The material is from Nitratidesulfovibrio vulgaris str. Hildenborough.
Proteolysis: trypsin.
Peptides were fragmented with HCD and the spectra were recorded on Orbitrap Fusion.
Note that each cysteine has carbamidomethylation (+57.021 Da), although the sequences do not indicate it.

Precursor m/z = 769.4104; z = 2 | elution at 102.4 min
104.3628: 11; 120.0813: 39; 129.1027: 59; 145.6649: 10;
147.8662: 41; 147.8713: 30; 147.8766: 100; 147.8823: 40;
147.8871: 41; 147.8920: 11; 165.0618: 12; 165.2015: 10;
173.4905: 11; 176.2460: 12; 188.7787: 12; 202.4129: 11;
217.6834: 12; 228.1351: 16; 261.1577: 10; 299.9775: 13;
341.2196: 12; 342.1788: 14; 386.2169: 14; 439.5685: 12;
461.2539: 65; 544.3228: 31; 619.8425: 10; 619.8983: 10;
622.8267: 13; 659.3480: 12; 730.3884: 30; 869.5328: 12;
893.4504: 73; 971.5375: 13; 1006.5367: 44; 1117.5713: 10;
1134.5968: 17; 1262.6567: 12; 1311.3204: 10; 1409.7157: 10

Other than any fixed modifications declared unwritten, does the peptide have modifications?
None.

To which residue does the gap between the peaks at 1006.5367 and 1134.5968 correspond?
The observed gap, 128.0601, agrees with the residue mass of glutamine (Q), 128.0586.

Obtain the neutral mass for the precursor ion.
The neutral mass is 1536.806 Da, from (m/z − 1.00728) × 2.

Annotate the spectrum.
544.3228 is y(4), 659.3480 is y(5), 730.3884 is y(6), 893.4504 is y(7), 1006.5367 is y(8), 1134.5968 is y(9), 1262.6567 is y(10), 1409.7157 is y(11), 1117.5713 is y(9)-17, 622.8267 is y(10)-18^2+, 386.2169 is b(3)-18, 120.0813 is imm(F)

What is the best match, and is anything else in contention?
KFQQLYADLQQR (prob. 99%)